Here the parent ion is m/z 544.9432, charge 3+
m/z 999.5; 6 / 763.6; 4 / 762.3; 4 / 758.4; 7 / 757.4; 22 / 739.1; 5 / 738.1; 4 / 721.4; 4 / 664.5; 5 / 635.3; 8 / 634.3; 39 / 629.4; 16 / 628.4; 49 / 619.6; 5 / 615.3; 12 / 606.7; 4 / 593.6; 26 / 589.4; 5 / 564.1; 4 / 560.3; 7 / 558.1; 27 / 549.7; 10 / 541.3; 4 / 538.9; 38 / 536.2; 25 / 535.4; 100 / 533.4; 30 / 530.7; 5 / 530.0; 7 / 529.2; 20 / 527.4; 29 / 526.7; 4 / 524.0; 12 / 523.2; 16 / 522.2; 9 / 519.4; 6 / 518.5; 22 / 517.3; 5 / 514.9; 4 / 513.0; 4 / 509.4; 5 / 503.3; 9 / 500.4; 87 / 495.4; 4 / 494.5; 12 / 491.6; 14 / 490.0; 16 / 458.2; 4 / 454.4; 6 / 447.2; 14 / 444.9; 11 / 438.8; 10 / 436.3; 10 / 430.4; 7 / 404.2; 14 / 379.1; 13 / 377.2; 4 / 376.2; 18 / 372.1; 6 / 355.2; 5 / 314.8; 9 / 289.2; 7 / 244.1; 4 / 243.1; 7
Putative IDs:
1. (+229.16)-ADIVENQVMDNR (0.99)
PTMs: a TMT 6/10/11-plex tag on the N-terminus
Molecular formula: C64[13C]4H114N19[15N]O24S
Precursor error: -3.8 ppm
Matched intensity: 56%
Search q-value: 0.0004
Measured neutral mass: 1631.808 Da
Assigned peaks: 289.2 -> y2+, 314.8 -> b4++, 404.2 -> y3+, 436.3 -> b6++, 438.8 -> y7++, 500.4 -> b7++, 503.3 -> y8++, 517.3 -> y4-H2O+, 529.2 -> b3+, 530.0 -> b3+ M+1, 535.4 -> y4+, 536.2 -> y4+ M+1, 538.9 -> precursor-H2O+++, 549.7 -> b8++, 615.3 -> b9++, 628.4 -> b4+, 629.4 -> b4+ M+1, 634.3 -> y5+, 635.3 -> y5+ M+1, 757.4 -> b5+, 758.4 -> b5+ M+1, 762.3 -> y6+, 999.5 -> b7+

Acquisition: In terms of species, the sample is from Rattus norvegicus. Sample conditions: strain: Han Wistar (RjHan:WI); time: 12 weeks on diet; diet: CDAA and CSAA animals mixed in one TMT plex. The protease used was trypsin. Fragmentation was carried out by CID, with Orbitrap Fusion Lumos as the instrument. Fragments were measured at unit resolution, so match them within 0.5 m/z.